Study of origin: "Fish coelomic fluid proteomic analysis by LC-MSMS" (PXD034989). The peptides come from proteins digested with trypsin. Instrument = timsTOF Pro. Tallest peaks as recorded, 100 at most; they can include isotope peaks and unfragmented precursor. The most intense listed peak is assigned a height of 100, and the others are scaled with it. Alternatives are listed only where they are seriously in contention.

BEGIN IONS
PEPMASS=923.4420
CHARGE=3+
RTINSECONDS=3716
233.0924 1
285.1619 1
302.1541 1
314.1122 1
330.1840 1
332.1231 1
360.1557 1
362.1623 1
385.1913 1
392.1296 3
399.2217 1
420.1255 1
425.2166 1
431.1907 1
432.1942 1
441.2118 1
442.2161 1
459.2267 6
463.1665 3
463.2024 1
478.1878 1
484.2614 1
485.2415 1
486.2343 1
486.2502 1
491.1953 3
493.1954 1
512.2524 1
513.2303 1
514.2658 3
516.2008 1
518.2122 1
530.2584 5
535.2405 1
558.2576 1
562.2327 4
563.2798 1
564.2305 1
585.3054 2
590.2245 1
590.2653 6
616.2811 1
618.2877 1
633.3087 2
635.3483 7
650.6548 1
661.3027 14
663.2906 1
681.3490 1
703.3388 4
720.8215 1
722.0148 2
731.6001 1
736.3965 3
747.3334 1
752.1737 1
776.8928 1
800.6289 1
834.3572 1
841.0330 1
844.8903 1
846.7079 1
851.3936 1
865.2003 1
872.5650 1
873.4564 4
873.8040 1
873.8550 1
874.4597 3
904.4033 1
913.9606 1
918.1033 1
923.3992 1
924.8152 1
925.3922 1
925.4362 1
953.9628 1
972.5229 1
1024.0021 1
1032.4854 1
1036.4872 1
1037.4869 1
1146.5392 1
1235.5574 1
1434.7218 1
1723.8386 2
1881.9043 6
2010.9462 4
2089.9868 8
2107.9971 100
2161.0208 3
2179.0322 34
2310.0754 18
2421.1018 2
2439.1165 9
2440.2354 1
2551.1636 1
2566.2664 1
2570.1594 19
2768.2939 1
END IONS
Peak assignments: 425.2166 y(3); 635.3483 y(5); 736.3965 y(6); 873.4564 y(7); 972.5229 y(8); 1723.8386 y(15); 1881.9043 y(17); 2010.9462 y(18); 2107.9971 y(19); 2179.0322 y(20); 2310.0754 y(21); 2439.1165 y(22); 2570.1594 y(23); 330.1840 b(3); 459.2267 b(4); 590.2653 b(5); 661.3027 b(6); 585.3054 y(10)-H2O++; 2089.9868 y(19)-H2O; 2161.0208 y(20)-H2O; 1146.5392 y(21)-H2O++; 2421.1018 y(22)-H2O; 441.2118 b(4)-H2O; 633.3087 a(6); 2768.2939 p; 360.1557 int. VME; 392.1296 int. MEM; 399.2217 int. TPLS; 463.1665 int. MEMA; 491.1953 int. VMEM; 513.2303 int. PEGTQ; 874.4597 y(7) isotope
Best match: VVMEMAPEGTQYASSSQVHTPLSYR (99%)
Elemental formula: C119H186N32O40S2
Calculated mass: 2767.2946 Da
Error: +3.5 ppm
Bonds covered: 13 of 24
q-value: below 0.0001
Order taken from the database: G9-T10, Q11-Q17, P21-L22, S23-R25